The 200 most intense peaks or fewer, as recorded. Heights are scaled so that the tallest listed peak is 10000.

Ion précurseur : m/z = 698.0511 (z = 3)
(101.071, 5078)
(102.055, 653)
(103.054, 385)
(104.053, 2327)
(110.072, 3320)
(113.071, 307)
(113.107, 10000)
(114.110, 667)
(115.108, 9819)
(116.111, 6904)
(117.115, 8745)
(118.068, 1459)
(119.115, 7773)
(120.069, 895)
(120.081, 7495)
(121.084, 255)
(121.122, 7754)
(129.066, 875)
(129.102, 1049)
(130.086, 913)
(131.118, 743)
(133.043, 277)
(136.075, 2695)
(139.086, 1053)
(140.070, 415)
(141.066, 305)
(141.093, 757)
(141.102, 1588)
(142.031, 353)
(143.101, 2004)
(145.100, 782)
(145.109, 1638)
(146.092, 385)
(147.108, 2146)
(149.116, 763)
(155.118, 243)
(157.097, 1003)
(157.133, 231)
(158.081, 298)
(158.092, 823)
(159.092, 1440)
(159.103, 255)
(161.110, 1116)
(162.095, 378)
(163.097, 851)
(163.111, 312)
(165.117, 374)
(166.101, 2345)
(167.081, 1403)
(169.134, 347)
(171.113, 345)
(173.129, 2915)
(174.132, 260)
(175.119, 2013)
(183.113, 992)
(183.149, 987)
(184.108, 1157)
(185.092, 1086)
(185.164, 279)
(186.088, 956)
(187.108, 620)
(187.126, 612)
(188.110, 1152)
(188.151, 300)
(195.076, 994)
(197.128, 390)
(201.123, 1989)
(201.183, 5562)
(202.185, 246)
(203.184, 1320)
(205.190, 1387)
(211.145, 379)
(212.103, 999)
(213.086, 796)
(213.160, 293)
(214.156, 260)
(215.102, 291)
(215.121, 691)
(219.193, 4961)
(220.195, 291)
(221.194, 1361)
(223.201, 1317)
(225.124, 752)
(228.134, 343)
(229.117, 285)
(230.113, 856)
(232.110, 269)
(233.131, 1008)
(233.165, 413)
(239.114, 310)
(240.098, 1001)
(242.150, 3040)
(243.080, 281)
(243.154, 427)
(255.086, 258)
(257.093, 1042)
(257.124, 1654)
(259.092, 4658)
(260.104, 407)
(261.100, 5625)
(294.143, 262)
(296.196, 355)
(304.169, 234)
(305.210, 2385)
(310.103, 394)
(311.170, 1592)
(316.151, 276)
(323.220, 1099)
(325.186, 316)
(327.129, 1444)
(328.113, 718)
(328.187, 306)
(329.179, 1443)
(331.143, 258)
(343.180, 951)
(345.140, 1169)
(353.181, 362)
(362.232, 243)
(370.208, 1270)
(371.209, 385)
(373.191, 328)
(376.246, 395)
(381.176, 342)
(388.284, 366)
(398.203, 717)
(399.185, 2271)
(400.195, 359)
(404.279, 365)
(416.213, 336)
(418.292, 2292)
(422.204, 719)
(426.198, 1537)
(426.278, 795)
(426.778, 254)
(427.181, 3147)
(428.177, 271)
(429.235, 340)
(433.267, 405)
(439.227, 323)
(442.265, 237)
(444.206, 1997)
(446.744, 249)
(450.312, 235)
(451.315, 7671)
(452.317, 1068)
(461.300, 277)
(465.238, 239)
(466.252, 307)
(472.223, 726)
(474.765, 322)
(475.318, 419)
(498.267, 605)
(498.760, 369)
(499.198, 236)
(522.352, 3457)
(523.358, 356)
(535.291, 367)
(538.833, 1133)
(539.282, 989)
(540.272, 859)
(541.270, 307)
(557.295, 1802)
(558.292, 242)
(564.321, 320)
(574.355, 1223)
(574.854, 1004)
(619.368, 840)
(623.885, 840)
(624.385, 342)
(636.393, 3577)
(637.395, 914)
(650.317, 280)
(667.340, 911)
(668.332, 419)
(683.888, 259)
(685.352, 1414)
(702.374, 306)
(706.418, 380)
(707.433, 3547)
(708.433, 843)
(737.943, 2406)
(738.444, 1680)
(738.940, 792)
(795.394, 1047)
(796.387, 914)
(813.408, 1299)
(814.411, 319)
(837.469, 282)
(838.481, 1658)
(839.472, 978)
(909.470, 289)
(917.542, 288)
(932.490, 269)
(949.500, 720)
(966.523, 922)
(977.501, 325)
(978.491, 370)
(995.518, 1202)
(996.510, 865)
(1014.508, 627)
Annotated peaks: 101.07 is a1; 104.05 is Imm-M; 113.11 is reporter; 114.11 is reporter; 115.11 is reporter; 116.11 is reporter; 117.12 is reporter; 119.12 is reporter; 121.12 is reporter; 212.10 is b2-H2O; 213.09 is b2-NH3; 230.11 is b2; 257.12 is int(ANA); 305.21 is whole tag; 311.17 is int(QLS-H2O); 316.15 is int(TDV); 327.13 is b3-H2O; 328.11 is b3-NH3; 328.19 is int(DVL); 329.18 is int(QLS); 331.14 is int(QMA); 345.14 is b3; 370.21 is int(LQQ); 371.21 is int(LQQ) 13C; 373.19 is int(IQM); 416.21 is a4; 426.20 is b4-H2O; 427.18 is b4-NH3; 429.24 is int(TDVL); 442.27 is int(QLSI); 444.21 is b4; 451.32 is y1; 452.32 is y1 13C; 522.35 is y2; 523.36 is y2 13C; 539.28 is b5-H2O; 540.27 is b5-NH3; 557.30 is b5; 619.37 is y3-NH3; 636.39 is y3; 637.40 is y3 13C; 667.34 is b6-H2O; 668.33 is b6-NH3; 685.35 is b6; 707.43 is y4; 708.43 is y4 13C; 795.39 is b7-H2O; 796.39 is b7-NH3; 813.41 is b7; 814.41 is b7 13C; 838.48 is y5; 909.47 is b8-NH3; 949.50 is y6-NH3; 966.52 is y6; 995.52 is b9-H2O
Candidates, best first: {"QTDVLQQLSIQMANAK[iTRAQ8plex]": 0.99}
Chemical formula: C82[13C]7H154N25[15N]O29S; Calculated monoisotopic mass: 2091.1301 Da; Bonds covered: 12 of 15; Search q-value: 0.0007

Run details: For digestion, trypsin was used. These spectra were measured on Q Exactive.